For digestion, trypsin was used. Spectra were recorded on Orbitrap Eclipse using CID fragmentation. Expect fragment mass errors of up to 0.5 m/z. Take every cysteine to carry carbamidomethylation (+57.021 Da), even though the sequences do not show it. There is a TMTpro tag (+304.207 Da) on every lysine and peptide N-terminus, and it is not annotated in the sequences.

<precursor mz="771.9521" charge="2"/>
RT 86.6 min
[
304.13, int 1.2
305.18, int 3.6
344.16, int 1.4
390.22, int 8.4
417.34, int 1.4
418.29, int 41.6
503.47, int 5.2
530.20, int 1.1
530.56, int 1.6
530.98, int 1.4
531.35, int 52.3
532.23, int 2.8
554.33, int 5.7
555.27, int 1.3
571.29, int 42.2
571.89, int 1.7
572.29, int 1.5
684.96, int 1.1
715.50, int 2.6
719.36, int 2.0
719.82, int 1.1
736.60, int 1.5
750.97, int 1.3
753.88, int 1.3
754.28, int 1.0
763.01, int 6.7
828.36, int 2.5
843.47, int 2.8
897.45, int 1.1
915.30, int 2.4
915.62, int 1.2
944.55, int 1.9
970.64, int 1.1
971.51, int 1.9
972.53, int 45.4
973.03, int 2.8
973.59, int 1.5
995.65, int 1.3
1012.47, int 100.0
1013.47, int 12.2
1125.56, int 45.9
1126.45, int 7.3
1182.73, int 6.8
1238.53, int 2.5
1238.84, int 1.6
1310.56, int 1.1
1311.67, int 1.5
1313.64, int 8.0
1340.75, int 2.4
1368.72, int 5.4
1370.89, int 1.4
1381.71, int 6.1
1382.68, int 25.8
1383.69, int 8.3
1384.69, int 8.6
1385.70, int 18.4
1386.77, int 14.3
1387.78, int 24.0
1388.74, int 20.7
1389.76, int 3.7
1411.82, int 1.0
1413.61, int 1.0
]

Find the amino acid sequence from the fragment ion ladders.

Precursor record: m/z 771.9521 | charge 2+ | neutral mass 1541.890 Da.

Series: y; read from: C-terminus; start: water plus a proton (19.018):
y ion 571.29: +552.27 = residues not identified by this step
y ion 828.36: +257.07 = a gap that fits A + W, or C(+57.02) + P, or E + Q, or R + T (order open)
y ion 915.30: +86.94 = S
y ion 1012.47: +97.17 = P
y ion 1125.56: +113.09 = L/I
Final y -> MH+: 417.34 = L/I with the terminal +304.21

b series read N-terminus first; origin at a proton (1.007):
b1 418.29: +417.28 = L/I with the terminal +304.21
b2 531.35: +113.06 = L/I
b4 715.50: +184.15 = a gap that fits A + L/I, or P + S (order open)
b ion 843.47: +127.97 = a gap that fits Q, or A + G (order open)
b ion 972.53: +129.06 = E
b ion 1182.73: +210.20 = a gap that fits L/I + P (order open)
b ion 1368.72: +185.99 = W
The gap from the last b ion to the whole peptide (MH+, less water) is 156.17, which corresponds to R

The steps fix LLPS[127.97 Da]E[210.20 Da]WR, where a mass stands for residues that they leave open. Any L could be I.

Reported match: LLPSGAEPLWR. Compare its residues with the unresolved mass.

127.97 = GA (calculated 128.059)
210.20 = PL (calculated 210.137)
The peptide's calculated mass is 1541.889 Da.

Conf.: 0.99
Marked peaks: 390.22 is a1 | 418.29 is b1 | 503.47 is a2 | 531.35 is b2 | 532.23 is b2 isotope | 571.29 is y4 | 715.50 is b4 | 763.01 is parent-H2O++ | 828.36 is y7 | 843.47 is b6 | 915.30 is y8 | 972.53 is b7 | 1012.47 is y9 | 1013.47 is y9 isotope | 1125.56 is y10 | 1126.45 is y10 isotope | 1182.73 is b9 | 1340.75 is a10 | 1368.72 is b10